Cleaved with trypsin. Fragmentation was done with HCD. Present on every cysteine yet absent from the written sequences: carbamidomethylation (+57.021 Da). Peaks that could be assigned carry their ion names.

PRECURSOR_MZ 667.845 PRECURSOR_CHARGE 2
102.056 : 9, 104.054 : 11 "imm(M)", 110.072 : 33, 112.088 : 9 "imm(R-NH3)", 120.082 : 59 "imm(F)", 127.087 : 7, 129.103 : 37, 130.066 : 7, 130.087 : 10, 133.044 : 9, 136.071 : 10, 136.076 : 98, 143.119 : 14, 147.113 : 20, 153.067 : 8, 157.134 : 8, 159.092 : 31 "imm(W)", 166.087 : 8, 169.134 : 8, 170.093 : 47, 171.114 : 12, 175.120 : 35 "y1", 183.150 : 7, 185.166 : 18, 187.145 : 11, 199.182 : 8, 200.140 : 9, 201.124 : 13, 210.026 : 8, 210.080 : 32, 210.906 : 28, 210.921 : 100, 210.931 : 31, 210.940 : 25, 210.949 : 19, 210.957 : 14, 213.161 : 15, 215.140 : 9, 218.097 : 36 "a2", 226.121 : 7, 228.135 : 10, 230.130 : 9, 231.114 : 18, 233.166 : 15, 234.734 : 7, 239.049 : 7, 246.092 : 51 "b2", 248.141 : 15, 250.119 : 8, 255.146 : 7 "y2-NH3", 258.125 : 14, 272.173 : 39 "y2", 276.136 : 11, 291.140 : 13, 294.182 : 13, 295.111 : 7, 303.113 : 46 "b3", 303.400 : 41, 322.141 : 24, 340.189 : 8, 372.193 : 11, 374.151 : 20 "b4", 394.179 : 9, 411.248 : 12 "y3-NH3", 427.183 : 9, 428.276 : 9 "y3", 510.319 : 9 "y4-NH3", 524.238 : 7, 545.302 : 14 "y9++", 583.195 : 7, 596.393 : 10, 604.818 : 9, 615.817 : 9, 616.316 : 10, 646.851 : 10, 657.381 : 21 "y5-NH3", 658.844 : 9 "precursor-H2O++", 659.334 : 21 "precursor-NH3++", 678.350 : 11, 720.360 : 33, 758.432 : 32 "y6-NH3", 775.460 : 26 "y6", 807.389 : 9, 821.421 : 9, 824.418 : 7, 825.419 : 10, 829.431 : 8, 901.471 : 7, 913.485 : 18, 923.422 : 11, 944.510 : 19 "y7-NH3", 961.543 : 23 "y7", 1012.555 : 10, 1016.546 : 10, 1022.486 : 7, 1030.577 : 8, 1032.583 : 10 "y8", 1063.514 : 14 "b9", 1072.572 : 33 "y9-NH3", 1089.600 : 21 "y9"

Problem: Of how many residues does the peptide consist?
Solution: Peptide length = 11 residues.

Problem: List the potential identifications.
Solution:
- NMGAWTFVRPR (confident, 99%)